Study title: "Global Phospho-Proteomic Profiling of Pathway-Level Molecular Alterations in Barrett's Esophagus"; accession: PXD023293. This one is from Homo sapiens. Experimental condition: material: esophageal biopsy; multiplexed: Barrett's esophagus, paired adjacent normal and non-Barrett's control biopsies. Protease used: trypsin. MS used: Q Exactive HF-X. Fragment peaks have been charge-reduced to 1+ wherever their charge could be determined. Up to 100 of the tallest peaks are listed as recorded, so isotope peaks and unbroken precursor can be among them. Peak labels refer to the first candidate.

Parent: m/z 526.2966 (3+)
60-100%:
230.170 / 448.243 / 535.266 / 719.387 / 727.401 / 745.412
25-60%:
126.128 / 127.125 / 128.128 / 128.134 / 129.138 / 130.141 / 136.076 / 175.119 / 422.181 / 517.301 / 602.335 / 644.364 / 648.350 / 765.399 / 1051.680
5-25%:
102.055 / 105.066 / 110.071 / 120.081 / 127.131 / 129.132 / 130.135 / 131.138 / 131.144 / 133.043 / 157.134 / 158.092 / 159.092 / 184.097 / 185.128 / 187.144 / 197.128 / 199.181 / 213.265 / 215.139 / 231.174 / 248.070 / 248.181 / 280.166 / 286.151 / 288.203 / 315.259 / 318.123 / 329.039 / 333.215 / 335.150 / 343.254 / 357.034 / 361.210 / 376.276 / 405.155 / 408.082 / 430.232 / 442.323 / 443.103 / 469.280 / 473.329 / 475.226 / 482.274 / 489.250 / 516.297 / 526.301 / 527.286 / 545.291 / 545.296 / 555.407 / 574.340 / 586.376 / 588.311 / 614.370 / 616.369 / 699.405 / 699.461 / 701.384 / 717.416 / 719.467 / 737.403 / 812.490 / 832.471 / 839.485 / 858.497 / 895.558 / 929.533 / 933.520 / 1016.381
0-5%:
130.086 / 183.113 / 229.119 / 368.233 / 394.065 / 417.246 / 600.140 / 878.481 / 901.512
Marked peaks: 126.128 [reporter]; 127.125 [reporter]; 127.131 [reporter]; 128.128 [reporter]; 128.134 [reporter]; 129.132 [reporter]; 129.138 [reporter]; 130.135 [reporter]; 130.141 [reporter]; 131.138 [reporter]; 131.144 [reporter]; 133.043 [C(cam) immonium]; 157.134 [int IA-CO]; 158.092 [y1-NH3]; 175.119 [y1]; 185.128 [int IA]; 187.144 [int TI-CO]; 197.128 [int PV]; 215.139 [int TI]; 230.170 [intact tag]; 231.174 [intact tag isotope]; 248.070 [int SC(+57.02)]; 318.123 [y2-NH3]; 333.215 [a1]; 335.150 [y2]; 361.210 [b1]; 405.155 [y3-NH3]; 422.181 [y3]; 430.232 [b2-H2O]; 448.243 [b2]; 517.301 [a3]; 535.266 [y4]; 545.296 [b3]; 616.369 [a4]; 644.364 [b4]; 648.350 [y5]; 717.416 [a5]; 719.387 [y6]; 727.401 [b5-H2O]; 745.412 [b5]; 832.471 [y7]; 858.497 [b6]; 929.533 [b7]; 933.520 [y8]
Best candidate: (+229.16)-MSPVTIALISC(+57.02)R [firm]
Monoisotopic mass: 1575.8680 Da
Error: +0.0 ppm
Explained intensity: 66%
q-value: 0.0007
Measured neutral mass: 1575.868 Da
Stretches of unproven order: none